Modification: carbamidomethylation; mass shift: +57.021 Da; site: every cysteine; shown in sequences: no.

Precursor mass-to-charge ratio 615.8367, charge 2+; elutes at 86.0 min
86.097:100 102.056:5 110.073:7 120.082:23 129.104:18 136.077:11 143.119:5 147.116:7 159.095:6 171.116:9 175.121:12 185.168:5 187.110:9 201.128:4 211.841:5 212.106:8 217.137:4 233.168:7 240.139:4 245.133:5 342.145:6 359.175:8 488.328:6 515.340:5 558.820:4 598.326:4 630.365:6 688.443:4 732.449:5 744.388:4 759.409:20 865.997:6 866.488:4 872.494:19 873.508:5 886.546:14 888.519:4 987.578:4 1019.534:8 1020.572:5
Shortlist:
- NPFIEDILNR: very strong, 99%
Modifications: none
Elemental formula: C55H87N15O17
Matched intensity: 56%
Bonds covered: 6 of 9
Observed mass: 1229.659 Da
Cleavage: one end was not made by the enzyme
Order taken from the database: N1-P2, I7-N9
Marked peaks:
- L/I immonium, 86.097
- E immonium, 102.056
- F immonium, 120.082
- y1, 175.121
- b2, 212.106
- int. PF-CO, 217.137
- int. PF, 245.133
- b3-NH3, 342.145
- b3, 359.175
- y4, 515.340
- y5, 630.365
- y6, 759.409
- y7, 872.494

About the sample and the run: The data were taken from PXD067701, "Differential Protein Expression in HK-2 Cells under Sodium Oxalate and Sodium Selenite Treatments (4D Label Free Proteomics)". The biological material was derived from Homo sapiens. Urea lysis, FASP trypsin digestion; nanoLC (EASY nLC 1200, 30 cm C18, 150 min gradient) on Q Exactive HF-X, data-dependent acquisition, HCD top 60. Sample details: strain: HK-2; material: cells. The digest was prepared with trypsin. Fragmentation mode: HCD.